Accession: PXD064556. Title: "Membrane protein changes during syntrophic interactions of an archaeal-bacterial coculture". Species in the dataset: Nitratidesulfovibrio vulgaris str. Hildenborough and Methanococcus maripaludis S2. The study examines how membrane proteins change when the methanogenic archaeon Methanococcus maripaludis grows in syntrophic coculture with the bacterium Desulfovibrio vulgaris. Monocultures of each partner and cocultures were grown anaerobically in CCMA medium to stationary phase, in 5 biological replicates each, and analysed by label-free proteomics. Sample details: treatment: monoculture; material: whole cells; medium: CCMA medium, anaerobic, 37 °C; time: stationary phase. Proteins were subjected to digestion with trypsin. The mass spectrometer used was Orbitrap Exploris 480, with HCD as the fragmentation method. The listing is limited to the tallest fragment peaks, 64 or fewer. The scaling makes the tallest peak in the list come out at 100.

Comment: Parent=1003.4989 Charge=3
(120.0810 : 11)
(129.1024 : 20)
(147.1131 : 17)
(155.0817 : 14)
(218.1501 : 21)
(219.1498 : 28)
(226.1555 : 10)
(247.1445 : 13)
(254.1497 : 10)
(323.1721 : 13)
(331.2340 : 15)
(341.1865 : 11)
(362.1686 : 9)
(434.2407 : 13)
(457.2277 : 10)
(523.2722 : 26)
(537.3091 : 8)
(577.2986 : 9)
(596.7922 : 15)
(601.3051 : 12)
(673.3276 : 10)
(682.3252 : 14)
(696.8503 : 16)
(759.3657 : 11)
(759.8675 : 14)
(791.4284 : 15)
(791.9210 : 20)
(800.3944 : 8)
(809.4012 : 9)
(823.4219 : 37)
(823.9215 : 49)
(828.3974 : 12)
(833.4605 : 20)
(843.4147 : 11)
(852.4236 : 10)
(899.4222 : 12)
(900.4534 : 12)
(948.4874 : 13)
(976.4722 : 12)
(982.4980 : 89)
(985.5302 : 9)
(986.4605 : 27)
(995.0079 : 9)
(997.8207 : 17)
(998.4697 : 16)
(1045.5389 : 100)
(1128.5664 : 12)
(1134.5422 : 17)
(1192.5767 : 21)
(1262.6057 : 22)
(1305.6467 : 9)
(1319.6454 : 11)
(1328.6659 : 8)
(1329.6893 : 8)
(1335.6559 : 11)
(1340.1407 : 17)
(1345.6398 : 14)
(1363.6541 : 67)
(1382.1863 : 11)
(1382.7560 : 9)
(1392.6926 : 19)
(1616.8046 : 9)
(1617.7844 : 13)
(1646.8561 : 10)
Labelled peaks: 147.1131 y1, 218.1501 y2, 331.2340 y3, 577.2986 y5, 1045.5389 y9, 523.2722 y9²⁺, 1192.5767 y10, 596.7922 y10²⁺, 1305.6467 y11, 1392.6926 y12, 696.8503 y12²⁺, 823.4219 y15²⁺, 247.1445 b2, 362.1686 b3, 833.4605 b7, 948.4874 b8, 1134.5422 b10, 1262.6057 b11, 1363.6541 b12, 682.3252 b12²⁺, 759.3657 b14²⁺, 1616.8046 b15, 852.4236 b16²⁺, 129.1024 y1-H2O, 1345.6398 b12-H2O, 673.3276 b12-H2O²⁺, 800.3944 b15-NH3²⁺, 843.4147 b16-H2O²⁺, 900.4534 b17-NH3²⁺, 219.1498 a2, 1335.6559 a12, 997.8207 p-NH3³⁺, 155.0817 internal PG, 254.1497 internal PGV, 601.3051 internal PGVSLM[Oxidation], 120.0810 immonium F, 759.8675 b14²⁺ M+1, 823.9215 y15²⁺ M+1
Likeliest peptide: VFDTTLRDGEQTPGVSLM[Oxidation]PDQKMDIAK
Chance of being right: 99%
Chemical formula: C128H210N34O45S2 | Theoretical neutral mass: 3007.4631 Da | Mass error: +3.9 ppm | Matched intensity: 66% | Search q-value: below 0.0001 | Protein match: 2-isopropylmalate synthase (leuA, Q6LYC8) | Organism: Methanococcus maripaludis